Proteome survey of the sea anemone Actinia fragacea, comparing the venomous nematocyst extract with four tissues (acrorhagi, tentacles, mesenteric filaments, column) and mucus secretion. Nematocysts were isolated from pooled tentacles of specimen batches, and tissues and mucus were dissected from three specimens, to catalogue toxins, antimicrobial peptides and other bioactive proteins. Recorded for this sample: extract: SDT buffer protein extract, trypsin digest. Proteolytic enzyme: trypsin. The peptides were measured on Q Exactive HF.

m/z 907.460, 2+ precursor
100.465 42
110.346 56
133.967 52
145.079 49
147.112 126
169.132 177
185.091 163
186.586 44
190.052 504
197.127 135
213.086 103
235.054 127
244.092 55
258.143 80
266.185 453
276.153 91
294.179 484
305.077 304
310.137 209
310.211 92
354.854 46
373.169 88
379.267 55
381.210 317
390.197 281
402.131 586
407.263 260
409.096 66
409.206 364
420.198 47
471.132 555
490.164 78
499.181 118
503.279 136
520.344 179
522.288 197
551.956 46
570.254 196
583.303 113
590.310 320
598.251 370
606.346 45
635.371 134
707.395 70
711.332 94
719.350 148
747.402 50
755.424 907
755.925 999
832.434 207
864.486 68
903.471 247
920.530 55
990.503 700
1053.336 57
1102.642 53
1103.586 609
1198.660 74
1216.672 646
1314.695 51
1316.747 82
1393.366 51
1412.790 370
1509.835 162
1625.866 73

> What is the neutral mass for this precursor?
Result 1812.905 Da; calc: (m/z − 1.00728) × 2.

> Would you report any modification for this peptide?
Yes, namely acetylation on the N-terminus and oxidation on M1.

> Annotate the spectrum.
147.11 y1 +K
276.15 y2 +E
390.20 y3 +N
503.28 y4 +I
590.31 y5 +S
719.35 y6 +E
832.43 y7 +L
903.47 y8 +A
990.50 y9 +S
1103.59 y10 +L
1216.67 y11 +L
1412.79 y13 +PV
1509.84 y14 +P
755.42 y14^2
190.05 b1 +[Acetyl]-M[Oxidation]
305.08 b2 +D
402.13 b3 +P
499.18 b4 +P
598.25 b5 +V
711.33 b6 +L
258.14 y2-H2O
373.17 y3-NH3
1198.66 y11-H2O
570.25 a5
169.13 internal PV-CO
185.09 internal DP-CO
197.13 internal PV
213.09 internal DP
244.09 internal NE
294.18 internal PPV
310.14 internal DPP
310.21 internal PVL
407.26 internal PPVL
409.21 internal DPPV
520.34 internal PPVLL
755.93 y14^2 iso1

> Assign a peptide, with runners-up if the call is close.
[Acetyl]-M[Oxidation]DPPVLLSALESINEK 90%

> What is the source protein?
Uncharacterized protein LOC116297536 (LOC116297536, A0A6P8I1H7, Actinia tenebrosa), residues 1 to 16.

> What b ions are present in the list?
b1, b2, b3, b4, b5 and b6.

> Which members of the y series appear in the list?
y1, y2, y3, y4, y5, y6, y7, y8, y9, y10, y11, y13 and y14.